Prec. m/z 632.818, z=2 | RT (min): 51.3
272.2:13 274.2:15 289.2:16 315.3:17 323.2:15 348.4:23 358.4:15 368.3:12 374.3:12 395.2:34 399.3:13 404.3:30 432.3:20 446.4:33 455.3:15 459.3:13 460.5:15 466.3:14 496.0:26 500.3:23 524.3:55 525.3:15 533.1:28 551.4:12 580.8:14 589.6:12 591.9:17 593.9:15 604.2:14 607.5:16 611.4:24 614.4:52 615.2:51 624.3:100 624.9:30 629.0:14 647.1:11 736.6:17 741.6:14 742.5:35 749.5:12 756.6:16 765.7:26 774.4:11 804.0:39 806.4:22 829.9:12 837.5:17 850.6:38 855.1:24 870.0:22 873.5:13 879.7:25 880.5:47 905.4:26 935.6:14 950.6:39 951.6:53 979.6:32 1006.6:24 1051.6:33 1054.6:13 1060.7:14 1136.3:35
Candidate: SNLANQIEGYR [almost certain]
Calculated monoisotopic mass: 1263.6208 Da
Explained intensity: 27%
Cleavages seen: 6 of 10
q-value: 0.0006
Protein: Uncharacterized hydrolase YraK (yraK, O07937)
Location: 63-73
Protein's organism: Bacillus subtilis
Fragment matches:
272.2 13 ?
274.2 15 ?
289.2 16 ?
315.3 17 b3
323.2 15 ?
348.4 23 ?
358.4 15 a4
368.3 12 b4-H2O
374.3 12 ?
395.2 34 y3
399.3 13 ?
404.3 30 ?
432.3 20 ?
446.4 33 ?
455.3 15 ?
459.3 13 ?
460.5 15 ?
466.3 14 ?
496.0 26 ?
500.3 23 b5
524.3 55 y4
525.3 15 y4 iso1
533.1 28 ?
551.4 12 ?
580.8 14 ?
589.6 12 y10^2
591.9 17 ?
593.9 15 ?
604.2 14 ?
607.5 16 ?
611.4 24 b6-NH3
614.4 52 ?
615.2 51 ?
624.3 100 parent-H2O^2
624.9 30 ?
629.0 14 ?
647.1 11 ?
736.6 17 ?
741.6 14 b7
742.5 35 ?
749.5 12 ?
756.6 16 ?
765.7 26 y6
774.4 11 ?
804.0 39 ?
806.4 22 ?
829.9 12 ?
837.5 17 ?
850.6 38 ?
855.1 24 ?
870.0 22 ?
873.5 13 ?
879.7 25 y7
880.5 47 ?
905.4 26 ?
935.6 14 ?
950.6 39 y8
951.6 53 ?
979.6 32 ?
1006.6 24 ?
1051.6 33 ?
1054.6 13 ?
1060.7 14 ?
1136.3 35 ?

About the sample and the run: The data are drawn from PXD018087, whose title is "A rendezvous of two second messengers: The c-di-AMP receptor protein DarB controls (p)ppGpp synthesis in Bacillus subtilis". The sample was taken from Bacillus subtilis subsp. subtilis str. 168. Recorded for this sample: strain: 168; material: affinity pull-down eluate; extract: SDS-PAGE gel band, in-gel trypsin digest. For digestion, trypsin was used. Ions fragmented via CID. Fragment masses are of low resolution, good to about 0.5 m/z.